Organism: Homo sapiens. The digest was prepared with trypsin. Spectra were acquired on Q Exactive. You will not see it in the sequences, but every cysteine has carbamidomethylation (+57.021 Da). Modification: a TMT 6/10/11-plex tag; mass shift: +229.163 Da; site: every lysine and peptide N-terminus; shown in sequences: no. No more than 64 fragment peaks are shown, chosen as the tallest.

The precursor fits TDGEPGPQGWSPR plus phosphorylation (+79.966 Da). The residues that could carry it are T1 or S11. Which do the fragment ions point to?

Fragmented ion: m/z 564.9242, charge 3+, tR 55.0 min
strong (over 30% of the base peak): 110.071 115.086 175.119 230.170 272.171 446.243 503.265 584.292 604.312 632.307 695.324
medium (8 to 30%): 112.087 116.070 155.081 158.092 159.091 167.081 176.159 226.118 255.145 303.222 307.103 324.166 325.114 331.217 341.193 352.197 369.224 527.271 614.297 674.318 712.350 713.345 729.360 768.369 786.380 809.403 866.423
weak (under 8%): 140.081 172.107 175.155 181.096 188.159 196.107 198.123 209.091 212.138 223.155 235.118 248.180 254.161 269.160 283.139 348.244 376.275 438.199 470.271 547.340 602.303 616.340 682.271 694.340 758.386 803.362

Answer: S11 (TDGEPGPQGWS[Phospho]PR). The modification must be on S11, not on T1, to fit b2 at 446.243, b3 at 503.265 and b4 at 632.307.

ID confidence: near certain
Explained peaks: 112.087 is imm(R-NH3) | 155.081 is internal PG | 158.092 is y1-NH3 | 159.091 is imm(W) | 175.119 is y1 | 198.123 is internal PQ-CO | 226.118 is internal PQ | 230.170 is intact tag | 254.161 is y2-H2O | 255.145 is y2-NH3 | 272.171 is y2 | 283.139 is internal GPQ | 303.222 is a1 | 331.217 is b1 | 341.193 is y3-H3PO4 | 446.243 is b2 | 503.265 is b3 | 527.271 is y4-H3PO4 | 584.292 is y5-H3PO4 | 604.312 is a4 | 614.297 is b4-H2O | 632.307 is b4 | 682.271 is y5 | 712.350 is y6-H3PO4 | 729.360 is b5 | 758.386 is a6 | 768.369 is b6-H2O | 786.380 is b6 | 809.403 is y7-H3PO4 | 866.423 is y8-H3PO4